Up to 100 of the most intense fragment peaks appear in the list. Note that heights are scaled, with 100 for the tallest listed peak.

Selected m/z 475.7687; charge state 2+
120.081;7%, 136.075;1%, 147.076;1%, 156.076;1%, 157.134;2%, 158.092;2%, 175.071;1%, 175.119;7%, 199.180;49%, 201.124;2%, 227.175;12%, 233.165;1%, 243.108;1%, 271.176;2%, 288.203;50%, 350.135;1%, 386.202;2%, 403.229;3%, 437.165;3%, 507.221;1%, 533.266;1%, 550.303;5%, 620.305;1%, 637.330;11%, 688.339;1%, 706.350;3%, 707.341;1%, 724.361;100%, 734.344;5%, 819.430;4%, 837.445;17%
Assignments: 175.119 y1; 288.203 y2; 403.229 y3; 550.303 y4; 637.330 y5; 724.361 y6; 837.445 y7; 227.175 b2; 158.092 y1-NH3; 271.176 y2-NH3; 386.202 y3-NH3; 533.266 y4-NH3; 620.305 y5-NH3; 706.350 y6-H2O; 707.341 y6-NH3; 819.430 y7-H2O; 199.180 a2; 147.076 int. SS-CO; 175.071 int. SS; 201.124 int. LS; 350.135 int. SFD; 437.165 int. SSFD; 120.081 immonium F
Suggested sequence: LLSSFDLR (prob. 0.99)
PTMs: none; Elemental formula: C43H71N11O13; Monoisotopic mass: 949.5233 Da; Error: -0.5 ppm; Cleavages seen: 7 of 7; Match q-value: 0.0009; Order taken from the database: none

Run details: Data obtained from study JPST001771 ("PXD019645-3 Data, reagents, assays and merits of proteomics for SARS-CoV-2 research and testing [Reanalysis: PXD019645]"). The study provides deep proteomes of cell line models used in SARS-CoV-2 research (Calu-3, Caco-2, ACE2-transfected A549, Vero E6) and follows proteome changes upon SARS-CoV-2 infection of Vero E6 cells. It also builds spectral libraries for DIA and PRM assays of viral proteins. Sample details: material: cells. Proteins were subjected to digestion with trypsin. The instrument was Orbitrap Fusion Lumos.